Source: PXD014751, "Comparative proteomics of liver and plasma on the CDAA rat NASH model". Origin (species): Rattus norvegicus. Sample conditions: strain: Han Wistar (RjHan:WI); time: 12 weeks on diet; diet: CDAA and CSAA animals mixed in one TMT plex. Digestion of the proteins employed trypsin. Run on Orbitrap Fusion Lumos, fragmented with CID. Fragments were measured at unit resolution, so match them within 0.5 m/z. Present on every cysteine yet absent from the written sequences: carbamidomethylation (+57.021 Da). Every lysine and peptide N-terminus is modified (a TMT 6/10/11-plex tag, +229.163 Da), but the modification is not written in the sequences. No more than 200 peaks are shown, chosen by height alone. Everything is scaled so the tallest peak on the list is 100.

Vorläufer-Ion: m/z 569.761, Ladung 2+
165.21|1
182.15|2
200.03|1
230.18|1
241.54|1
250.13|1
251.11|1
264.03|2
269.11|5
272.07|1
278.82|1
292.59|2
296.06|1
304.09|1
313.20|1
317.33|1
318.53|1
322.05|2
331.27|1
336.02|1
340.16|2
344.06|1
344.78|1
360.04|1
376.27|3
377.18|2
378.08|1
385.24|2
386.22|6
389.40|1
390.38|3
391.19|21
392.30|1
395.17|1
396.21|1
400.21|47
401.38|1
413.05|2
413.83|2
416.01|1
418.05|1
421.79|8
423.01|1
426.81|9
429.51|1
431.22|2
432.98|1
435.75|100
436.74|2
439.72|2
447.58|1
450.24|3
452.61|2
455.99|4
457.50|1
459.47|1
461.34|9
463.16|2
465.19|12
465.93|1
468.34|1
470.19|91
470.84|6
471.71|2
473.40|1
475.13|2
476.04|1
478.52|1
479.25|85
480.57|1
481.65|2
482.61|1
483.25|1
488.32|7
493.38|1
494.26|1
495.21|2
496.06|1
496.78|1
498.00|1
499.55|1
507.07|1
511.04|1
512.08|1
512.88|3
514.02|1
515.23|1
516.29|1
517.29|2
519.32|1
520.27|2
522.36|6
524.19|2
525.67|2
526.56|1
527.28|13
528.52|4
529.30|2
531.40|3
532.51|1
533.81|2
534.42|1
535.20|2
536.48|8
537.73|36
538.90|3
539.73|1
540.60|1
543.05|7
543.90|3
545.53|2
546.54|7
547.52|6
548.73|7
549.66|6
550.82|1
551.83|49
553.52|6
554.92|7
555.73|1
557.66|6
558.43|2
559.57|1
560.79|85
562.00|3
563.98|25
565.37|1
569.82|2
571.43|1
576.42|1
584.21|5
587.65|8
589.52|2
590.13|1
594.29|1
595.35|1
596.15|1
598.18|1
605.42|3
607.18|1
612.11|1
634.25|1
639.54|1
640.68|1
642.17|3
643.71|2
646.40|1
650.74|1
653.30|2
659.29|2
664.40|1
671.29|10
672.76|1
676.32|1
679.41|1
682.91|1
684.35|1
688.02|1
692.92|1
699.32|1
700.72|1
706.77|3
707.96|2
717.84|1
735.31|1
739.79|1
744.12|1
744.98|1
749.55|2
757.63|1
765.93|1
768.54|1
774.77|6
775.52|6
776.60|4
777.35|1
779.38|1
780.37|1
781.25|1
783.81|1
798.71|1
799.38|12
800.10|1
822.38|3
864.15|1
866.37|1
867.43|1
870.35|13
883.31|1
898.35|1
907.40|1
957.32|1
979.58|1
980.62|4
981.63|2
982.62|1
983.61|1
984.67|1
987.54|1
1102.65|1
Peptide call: CHGSQASY - firm, 98%
Modified residues: only the fixed ones | Bond coverage: 6 of 7 | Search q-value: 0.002 | Taxon: Rattus norvegicus | Measured neutral mass: 1137.507 Da | Termini: one end was not made by the enzyme
Peaks accounted for:
269.11: y2
391.19: b5-H2O 2+
400.21: b5 2+
426.81: b6-H2O 2+
435.75: b6 2+
450.24: y4-H2O
479.25: b7 2+
527.28: b2
560.79: prec-H2O 2+
584.21: b3
671.29: b4
799.38: b5
870.35: b6